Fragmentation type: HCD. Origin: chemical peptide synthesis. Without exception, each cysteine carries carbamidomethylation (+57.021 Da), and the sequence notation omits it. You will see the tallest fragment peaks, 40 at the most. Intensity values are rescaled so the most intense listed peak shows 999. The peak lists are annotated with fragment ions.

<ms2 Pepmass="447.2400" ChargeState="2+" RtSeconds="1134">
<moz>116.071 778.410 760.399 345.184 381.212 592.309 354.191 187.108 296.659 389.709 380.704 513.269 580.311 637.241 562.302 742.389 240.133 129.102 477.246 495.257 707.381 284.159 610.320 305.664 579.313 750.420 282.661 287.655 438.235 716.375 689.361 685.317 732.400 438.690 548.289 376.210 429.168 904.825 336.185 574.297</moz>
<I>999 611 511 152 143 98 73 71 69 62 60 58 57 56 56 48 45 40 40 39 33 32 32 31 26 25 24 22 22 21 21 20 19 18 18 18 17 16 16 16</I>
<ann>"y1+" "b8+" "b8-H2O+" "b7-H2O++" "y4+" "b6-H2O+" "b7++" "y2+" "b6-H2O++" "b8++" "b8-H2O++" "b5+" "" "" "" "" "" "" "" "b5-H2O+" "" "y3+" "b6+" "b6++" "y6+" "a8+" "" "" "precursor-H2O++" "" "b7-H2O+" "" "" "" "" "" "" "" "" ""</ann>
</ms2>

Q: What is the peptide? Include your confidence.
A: EGKPTPPAP (near certain)

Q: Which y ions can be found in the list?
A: y1, y2, y3, y4 and y6.

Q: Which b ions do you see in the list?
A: b5, b6, b7 and b8.

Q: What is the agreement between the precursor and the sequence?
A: Theory gives m/z 447.2400; the error is then 0.0 ppm.

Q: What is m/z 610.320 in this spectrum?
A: m/z 610.320 is identified as b6+, representing the first 6 residues (EGKPTP), charge 1+.